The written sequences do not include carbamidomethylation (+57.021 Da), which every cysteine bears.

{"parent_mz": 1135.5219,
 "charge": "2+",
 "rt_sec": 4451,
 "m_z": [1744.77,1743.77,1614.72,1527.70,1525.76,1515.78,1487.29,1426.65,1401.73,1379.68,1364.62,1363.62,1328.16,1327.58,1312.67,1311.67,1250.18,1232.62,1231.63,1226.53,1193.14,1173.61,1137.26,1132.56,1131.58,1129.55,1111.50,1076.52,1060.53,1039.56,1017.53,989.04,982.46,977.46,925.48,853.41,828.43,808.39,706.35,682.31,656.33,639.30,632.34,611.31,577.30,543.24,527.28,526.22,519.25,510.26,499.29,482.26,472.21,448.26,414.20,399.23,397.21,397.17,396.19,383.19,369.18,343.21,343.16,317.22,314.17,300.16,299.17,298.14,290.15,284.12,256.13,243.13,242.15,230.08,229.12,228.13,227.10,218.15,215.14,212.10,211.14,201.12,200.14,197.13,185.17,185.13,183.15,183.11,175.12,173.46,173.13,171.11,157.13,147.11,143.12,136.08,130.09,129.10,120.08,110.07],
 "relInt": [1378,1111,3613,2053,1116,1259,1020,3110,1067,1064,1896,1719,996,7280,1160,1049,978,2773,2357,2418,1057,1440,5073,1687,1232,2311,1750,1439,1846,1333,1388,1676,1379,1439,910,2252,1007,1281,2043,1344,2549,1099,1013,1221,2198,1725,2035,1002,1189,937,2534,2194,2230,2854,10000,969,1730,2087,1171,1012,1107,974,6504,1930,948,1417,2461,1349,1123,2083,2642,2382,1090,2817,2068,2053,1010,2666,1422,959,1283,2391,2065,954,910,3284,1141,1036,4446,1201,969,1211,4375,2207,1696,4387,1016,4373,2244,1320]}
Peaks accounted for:
| m/z | ion |
|---|---|
| 147.11 | y1 +K |
| 218.15 | y2 +A |
| 317.22 | y3 +V |
| 448.26 | y4 +M |
| 577.30 | y5 +E |
| 706.35 | y6 +E |
| 853.41 | y7 +F |
| 982.46 | y8 +E |
| 1111.50 | y9 +E |
| 1226.53 | y10 +D |
| 1327.58 | y11 +T |
| 1426.65 | y12 +V |
| 1527.70 | y13 +T |
| 1614.72 | y14 +S |
| 1743.77 | y15 +E |
| 185.13 | b2 +AL |
| 299.17 | b3 +N |
| 414.20 | b4 +D |
| 527.28 | b5 +L |
| 656.33 | b6 +E |
| 129.10 | y1-H2O |
| 130.09 | y1-NH3 |
| 200.14 | y2-H2O |
| 201.12 | y2-NH3 |
| 396.19 | b4-H2O |
| 397.17 | b4-NH3 |
| 510.26 | b5-NH3 |
| 639.30 | b6-NH3 |
| 157.13 | a2 |
| 499.29 | a5 |
| 343.16 | internal LND |
| 472.21 | internal NDLE |
| 120.08 | Imm-F |
| 1744.77 | y15 13C |
Interpretation: ALNDLESTVTDEEFEEMVAK
Match confidence: 99%
Mods: none
Molecular formula: C96H152N22O39S
Monoisotopic mass: 2269.0308 Da
Intensity explained: 48%
Bonds covered: 18 of 19
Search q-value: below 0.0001
Precursor neutral mass: 2269.029 Da

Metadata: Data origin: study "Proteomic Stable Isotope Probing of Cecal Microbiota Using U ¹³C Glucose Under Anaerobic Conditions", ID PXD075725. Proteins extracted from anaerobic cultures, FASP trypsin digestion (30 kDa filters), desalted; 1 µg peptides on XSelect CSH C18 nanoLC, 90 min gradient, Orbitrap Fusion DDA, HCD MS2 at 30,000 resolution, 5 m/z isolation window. The sample: organism: mouse cecal microbiota; treatment: 100% U-13C glucose labelling; medium: deoxygenated M9 medium with 0.3 g/L sodium thioglycolate; setting: anaerobic incubation. Protein cleavage by trypsin. Mass spectrometer Orbitrap Fusion Lumos, fragmentation HCD.